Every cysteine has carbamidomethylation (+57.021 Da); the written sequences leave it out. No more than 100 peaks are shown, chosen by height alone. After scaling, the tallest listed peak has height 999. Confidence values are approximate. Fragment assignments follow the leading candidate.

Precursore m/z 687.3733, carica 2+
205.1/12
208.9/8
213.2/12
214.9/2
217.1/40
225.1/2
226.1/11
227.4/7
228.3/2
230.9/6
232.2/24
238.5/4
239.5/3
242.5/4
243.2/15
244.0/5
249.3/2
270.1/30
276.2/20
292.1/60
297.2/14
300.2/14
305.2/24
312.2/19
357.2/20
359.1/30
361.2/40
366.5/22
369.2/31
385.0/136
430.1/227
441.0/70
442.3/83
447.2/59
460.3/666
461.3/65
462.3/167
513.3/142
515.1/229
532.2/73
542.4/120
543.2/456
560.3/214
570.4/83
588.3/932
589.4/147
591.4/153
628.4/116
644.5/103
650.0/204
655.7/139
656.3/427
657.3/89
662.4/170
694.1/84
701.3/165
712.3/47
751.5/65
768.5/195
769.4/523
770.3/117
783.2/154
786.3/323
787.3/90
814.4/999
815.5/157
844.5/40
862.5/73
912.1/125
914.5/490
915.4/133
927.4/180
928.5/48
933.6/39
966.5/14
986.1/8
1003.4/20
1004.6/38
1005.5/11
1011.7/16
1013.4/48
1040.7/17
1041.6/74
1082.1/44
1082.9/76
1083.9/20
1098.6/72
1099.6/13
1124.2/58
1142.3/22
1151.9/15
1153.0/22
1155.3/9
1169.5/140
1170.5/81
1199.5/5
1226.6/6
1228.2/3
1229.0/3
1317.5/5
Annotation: y3 = 292.1, y5 = 460.3, y6 = 588.3, y7 = 701.3, y8 = 814.4, y9 = 927.4, y10 = 1041.6, y11 = 1098.6, b5 = 447.2, b6 = 560.3, b8 = 786.3, b9 = 914.5, b13++ = 650.0, y5-H2O = 442.3, b5-NH3 = 430.1, b6-NH3 = 543.2, b7-NH3 = 656.3, b8-H2O = 768.5, b8-NH3 = 769.4, a4 = 305.2, a6 = 532.2, y12 or b12 = 1169.5, y5 isotope = 461.3, y6 isotope = 589.4, b7-NH3 isotope = 657.3, b8-NH3 isotope = 770.3, b8 isotope = 787.3, y8 isotope = 815.5, b9 isotope = 915.4, y9 isotope = 928.5, y11 isotope = 1099.6
Peptide: FGAGNILLKPASEG
Certainty: confident
PTMs: none
Molecular formula: C62H100N16O19
Error: -2.2 ppm
Bonds covered: 9 of 13
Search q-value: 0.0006
From protein: Small ribosomal subunit protein uS5 (rpsE, P21467)
Observed mass: 1372.732 Da
Residues the ladder does not order: F1-A3, P10-A11, S12-E13

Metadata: Species: Bacillus subtilis subsp. subtilis str. 168. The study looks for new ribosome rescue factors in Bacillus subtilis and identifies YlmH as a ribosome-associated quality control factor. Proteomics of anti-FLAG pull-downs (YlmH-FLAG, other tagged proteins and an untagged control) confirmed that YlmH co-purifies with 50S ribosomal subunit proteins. Proteins were proteolysed with trypsin. What were the spectra measured on? Q Exactive Plus. The fragment scans are low resolution (about ±0.5 m/z).